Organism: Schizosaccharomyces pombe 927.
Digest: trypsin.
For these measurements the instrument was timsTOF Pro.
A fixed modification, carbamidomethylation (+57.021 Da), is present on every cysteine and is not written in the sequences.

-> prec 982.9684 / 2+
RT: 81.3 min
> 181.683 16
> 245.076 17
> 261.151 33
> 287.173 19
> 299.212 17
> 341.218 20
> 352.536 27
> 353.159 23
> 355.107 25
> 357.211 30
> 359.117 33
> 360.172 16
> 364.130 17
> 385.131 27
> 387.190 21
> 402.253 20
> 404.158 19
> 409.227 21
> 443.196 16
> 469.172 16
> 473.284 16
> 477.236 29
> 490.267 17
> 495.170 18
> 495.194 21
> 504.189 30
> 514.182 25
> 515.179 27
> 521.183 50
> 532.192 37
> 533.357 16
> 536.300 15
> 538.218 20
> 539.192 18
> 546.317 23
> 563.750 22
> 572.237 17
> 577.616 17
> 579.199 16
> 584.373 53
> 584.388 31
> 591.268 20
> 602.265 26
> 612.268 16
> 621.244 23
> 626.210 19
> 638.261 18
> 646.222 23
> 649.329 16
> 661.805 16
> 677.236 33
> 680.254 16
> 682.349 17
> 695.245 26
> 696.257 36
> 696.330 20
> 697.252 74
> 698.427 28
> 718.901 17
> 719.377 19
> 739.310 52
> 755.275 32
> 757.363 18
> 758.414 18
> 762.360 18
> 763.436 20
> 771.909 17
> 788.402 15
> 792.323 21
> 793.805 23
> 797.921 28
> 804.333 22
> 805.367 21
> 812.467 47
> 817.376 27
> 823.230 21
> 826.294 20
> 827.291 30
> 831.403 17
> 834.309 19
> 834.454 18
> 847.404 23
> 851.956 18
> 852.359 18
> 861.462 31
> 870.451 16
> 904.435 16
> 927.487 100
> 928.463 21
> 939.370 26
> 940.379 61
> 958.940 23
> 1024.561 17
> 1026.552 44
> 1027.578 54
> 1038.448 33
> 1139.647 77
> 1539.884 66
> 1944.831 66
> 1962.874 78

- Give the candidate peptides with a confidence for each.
  #1 EASDEYMIVDNNPLLNK	0.99

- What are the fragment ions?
  y_8 927.487, y_10 1139.647, y_5 584.373, y_7 812.467, y_9 1026.552, b_5 532.192, y_2 261.151, b_9 1038.448, b_6-18 677.236, y_3-17 357.211, y_6 698.427, b_4-18 385.131, b_8 939.370, b_6 695.245, b_5-18 514.182, b_7 826.294, internal LLN 341.218, internal SDEY 495.170

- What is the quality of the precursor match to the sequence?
  The error is +1.3 ppm relative to the theoretical m/z of 982.9671.

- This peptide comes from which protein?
  Transport protein particle subunit trs31 (trs31, Q9P7N9), residues 127 to 143.